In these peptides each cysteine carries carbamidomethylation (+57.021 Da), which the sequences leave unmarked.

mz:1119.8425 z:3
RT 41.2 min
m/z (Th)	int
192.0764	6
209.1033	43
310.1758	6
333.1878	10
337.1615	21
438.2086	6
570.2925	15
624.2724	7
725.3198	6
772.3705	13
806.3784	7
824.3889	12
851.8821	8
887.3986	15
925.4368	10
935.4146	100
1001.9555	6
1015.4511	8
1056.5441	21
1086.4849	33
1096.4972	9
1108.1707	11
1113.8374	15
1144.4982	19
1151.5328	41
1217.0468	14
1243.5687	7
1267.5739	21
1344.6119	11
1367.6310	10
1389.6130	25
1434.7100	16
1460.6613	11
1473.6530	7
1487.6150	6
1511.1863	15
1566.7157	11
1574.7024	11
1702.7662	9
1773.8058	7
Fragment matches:
209.1033 → b2
337.1615 → b3
1267.5739 → y25^2
1144.4982 → y10
1113.8374 → prec-H2O^3
1511.1863 → y30^2
887.3986 → y8
1217.0468 → y24^2
772.3705 → y7
824.3889 → b8
1460.6613 → y29^2
1344.6119 → y12
1566.7157 → b16-H2O
1574.7024 → y14
1367.6310 → y27^2
333.1878 → y3
925.4368 → b9
1702.7662 → y16
851.8821 → y16^2
1015.4511 → y9
1773.8058 → y17
1473.6530 → y13
1243.5687 → y11
806.3784 → b8-H2O
624.2724 → b6
438.2086 → b4
1001.9555 → y19^2
725.3198 → b7
Candidates:
1) AHQTGETVTGSGTQTQAGATQ[+0.9840]TVEQDSSHQTGR (prob. 0.99)
Mods: deamidation on Q21 | Chemical formula: C132H213N45O58 | Error: -1.3 ppm | Cleavages seen: 19 of 32 | From protein: Cornulin (CRNN, Q9UBG3) | Protein positions: 220-252 | Taxon: Homo sapiens

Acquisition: The sample is from Homo sapiens. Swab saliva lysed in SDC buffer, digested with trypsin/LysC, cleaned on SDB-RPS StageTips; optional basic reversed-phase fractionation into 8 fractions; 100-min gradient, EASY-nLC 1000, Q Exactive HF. Digested with trypsin. Fragmentation by HCD.